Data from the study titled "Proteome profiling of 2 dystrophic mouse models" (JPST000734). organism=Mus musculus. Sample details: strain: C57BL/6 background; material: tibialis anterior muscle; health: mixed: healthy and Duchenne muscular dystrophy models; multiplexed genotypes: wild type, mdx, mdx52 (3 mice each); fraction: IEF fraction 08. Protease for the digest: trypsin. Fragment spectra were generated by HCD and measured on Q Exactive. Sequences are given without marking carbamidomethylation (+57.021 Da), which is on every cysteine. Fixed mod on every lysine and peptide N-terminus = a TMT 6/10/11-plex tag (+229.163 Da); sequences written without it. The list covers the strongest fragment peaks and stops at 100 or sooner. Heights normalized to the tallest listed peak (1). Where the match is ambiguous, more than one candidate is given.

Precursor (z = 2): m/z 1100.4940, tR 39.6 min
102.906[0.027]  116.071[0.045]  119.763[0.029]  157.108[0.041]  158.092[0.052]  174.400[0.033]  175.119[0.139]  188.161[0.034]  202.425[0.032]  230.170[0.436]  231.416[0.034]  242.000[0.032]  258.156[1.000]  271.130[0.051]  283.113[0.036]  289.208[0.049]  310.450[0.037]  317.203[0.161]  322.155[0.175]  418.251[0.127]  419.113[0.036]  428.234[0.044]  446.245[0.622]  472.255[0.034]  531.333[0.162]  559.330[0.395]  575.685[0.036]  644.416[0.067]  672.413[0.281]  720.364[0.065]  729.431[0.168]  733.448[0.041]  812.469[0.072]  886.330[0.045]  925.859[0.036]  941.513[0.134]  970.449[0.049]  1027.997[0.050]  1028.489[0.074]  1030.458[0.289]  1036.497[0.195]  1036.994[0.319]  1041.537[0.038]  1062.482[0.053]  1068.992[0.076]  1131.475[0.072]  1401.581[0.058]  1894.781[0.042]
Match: SELLGM[+15.9949]EPSGECEVDM[+15.9949]R
Conf.: 90%
PTMs: oxidation on M6 and oxidation on M16; Formula: C85[13C]4H147N22[15N]O35S3; Intensity explained: 69%; Cleavages seen: 7 of 16; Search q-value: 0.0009; Protein match: Vesicle transport protein USE1 (Use1, Q9CQ56); Measured neutral mass: 2198.973 Da; Order taken from the database: M6-D15
Interpreted peaks: 258.156: y2-CH4SO | 446.245: b2 | 230.170: cleaved tag | 559.330: b3 | 672.413: b4 | 322.155: y2 | 729.431: b5 | 531.333: a3 | 317.203: b1 | 175.119: y1 | 941.513: b7-CH4SO | 418.251: a2 | 1131.475: y10-CH4SO | 812.469: b6-CH4SO | 644.416: a4 | 158.092: y1-NH3 | 289.208: a1 | 428.234: b2-H2O | 157.108: y1-H2O | 472.255: y4-CH4SO